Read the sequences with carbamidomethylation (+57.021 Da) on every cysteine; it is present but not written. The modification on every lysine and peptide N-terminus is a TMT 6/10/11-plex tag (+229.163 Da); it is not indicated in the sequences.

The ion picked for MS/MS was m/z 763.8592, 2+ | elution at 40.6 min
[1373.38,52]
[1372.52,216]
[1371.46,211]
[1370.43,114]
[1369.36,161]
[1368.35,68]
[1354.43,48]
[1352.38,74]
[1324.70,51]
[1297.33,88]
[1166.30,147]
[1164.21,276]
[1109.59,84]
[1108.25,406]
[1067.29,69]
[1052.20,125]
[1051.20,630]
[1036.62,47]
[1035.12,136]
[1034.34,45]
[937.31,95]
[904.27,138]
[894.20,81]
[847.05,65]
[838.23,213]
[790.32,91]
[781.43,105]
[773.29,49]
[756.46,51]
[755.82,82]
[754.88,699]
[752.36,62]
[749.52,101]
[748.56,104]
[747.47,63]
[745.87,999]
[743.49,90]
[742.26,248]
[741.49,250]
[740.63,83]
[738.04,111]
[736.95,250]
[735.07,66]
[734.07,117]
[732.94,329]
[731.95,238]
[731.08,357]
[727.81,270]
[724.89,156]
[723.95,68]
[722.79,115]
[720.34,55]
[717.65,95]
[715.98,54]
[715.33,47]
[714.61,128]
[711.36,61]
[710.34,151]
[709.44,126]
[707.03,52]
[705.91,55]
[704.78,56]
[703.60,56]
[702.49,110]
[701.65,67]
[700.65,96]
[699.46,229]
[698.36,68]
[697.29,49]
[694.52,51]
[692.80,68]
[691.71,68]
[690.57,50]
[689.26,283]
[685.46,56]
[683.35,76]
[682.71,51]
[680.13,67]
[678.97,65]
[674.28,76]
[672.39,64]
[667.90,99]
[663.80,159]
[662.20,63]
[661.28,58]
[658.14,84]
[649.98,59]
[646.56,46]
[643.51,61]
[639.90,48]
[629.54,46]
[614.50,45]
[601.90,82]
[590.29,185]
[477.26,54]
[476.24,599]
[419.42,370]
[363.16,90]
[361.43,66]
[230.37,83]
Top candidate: MDNVTGGMETSR - very high, 99%
Calculated mass: 1525.7068 Da
Mass error: -1.9 ppm
Cleavages seen: 9 of 11
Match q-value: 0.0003
Neutral mass: 1525.704 Da
Order not fixed by the main ion series: M8-E9, T10-S11
Explained peaks: 363.16 [y3], 680.13 [y6], 736.95 [y7], 838.23 [y8], 419.42 [y8 2+], 937.31 [y9], 1051.20 [y10], 1166.30 [y11], 476.24 [b2], 590.29 [b3], 689.26 [b4], 790.32 [b5], 904.27 [b7], 1164.21 [b9], 1352.38 [b11], 662.20 [y6-H2O], 1034.34 [y10-NH3], 773.29 [b5-NH3], 661.28 [a4], 754.88 [precursor-H2O 2+], 477.26 [b2 iso1], 738.04 [y7 iso1], 1052.20 [y10 iso1]

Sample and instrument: Biological source: Homo sapiens. Experimental condition: run type: fraction series; material: hiPSC-derived pancreatic endocrine cells and adult pancreatic islets (mixed in TMT pool); extract: basic pH reversed-phase peptide fraction. Proteins were cut into peptides with trypsin. Spectra were acquired by CID fragmentation; the instrument was Orbitrap Fusion. Fragment masses are of low resolution, good to about 0.5 m/z.